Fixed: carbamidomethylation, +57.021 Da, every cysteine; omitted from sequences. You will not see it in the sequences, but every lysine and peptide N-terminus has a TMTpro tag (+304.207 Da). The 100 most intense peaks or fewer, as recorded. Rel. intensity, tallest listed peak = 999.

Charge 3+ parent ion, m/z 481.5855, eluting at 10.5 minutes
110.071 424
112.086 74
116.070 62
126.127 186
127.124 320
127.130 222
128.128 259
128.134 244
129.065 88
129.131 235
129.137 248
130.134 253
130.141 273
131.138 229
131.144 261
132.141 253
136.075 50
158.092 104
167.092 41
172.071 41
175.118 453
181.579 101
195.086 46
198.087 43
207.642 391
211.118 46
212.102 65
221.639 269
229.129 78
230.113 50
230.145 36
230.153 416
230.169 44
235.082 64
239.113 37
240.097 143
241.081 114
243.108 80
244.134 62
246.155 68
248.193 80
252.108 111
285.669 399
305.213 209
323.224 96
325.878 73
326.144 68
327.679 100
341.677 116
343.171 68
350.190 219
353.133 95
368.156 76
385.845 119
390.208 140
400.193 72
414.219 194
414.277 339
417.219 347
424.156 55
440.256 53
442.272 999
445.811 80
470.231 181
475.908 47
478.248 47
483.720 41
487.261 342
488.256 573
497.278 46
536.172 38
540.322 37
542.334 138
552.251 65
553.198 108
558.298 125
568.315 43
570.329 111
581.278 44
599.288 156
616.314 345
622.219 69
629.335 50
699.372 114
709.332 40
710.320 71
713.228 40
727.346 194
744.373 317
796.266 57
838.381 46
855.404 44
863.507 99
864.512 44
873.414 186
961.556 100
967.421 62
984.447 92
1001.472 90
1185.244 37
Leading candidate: HQEQQAGNAR (prob. 0.99)
Modifications: only the fixed ones
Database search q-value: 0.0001
From protein: Zinc finger protein 9 (Zfp9, Q8BIS1)
Residues: 91-100
Neutral mass: 1441.735 Da
Order not shown by the fragments: G7-N8
Peaks accounted for:
442.272 b1
488.256 y5
175.118 y1
110.071 immonium H
285.669 b2++
417.219 y4
616.314 y6
414.277 a1
127.124 reporter ion
744.373 y7
130.141 reporter ion
221.639 b1++
131.144 reporter ion
128.128 reporter ion
130.134 reporter ion
132.141 reporter ion
129.137 reporter ion
128.134 reporter ion
129.131 reporter ion
131.138 reporter ion
127.130 reporter ion
350.190 b3++
305.213 whole tag
414.219 b4++
727.346 y7-NH3
873.414 y8
126.127 reporter ion
599.288 y6-NH3
542.334 a2
341.677 b3-NH3++
699.372 b3
570.329 b2
158.092 y1-NH3
984.447 y9-NH3
1001.472 y9
129.065 internal AG
243.108 internal AGN
229.129 y2-NH3
112.086 immonium R-NH3
400.193 y4-NH3
343.171 y3-NH3
246.155 y2
478.248 b5++
475.908 p-NH3+++
855.404 y8-H2O
172.071 internal GN

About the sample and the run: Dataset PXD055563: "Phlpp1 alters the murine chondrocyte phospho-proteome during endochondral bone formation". The sample comes from Mus musculus. Experimental condition: material: chondrocytes; extract: total protein (unenriched); fraction: 11. For digestion, trypsin was used. MS instrument: Orbitrap Fusion Lumos.